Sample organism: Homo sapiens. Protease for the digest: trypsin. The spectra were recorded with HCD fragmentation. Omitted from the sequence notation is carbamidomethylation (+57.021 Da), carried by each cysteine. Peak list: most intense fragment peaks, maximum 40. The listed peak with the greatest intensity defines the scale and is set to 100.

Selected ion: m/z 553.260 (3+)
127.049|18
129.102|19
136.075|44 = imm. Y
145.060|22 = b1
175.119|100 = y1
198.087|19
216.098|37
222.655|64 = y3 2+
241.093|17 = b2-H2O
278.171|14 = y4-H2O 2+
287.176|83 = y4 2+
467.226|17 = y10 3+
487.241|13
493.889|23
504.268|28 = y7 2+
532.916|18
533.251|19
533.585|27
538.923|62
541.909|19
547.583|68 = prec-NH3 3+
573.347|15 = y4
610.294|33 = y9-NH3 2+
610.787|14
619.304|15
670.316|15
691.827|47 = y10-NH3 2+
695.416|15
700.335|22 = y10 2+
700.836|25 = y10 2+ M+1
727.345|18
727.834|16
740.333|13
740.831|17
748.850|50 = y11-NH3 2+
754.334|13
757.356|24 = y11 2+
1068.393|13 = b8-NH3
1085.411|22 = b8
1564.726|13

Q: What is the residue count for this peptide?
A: Number of residues: 12.

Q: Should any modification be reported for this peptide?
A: Yes, as follows: carbamylation on the N-terminus.

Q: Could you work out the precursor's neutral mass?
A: Applying (m/z − 1.00728) × 3 yields 1656.758 Da.

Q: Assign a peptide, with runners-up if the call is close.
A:
- (carb)-TNYNDRYDEIRR - 99%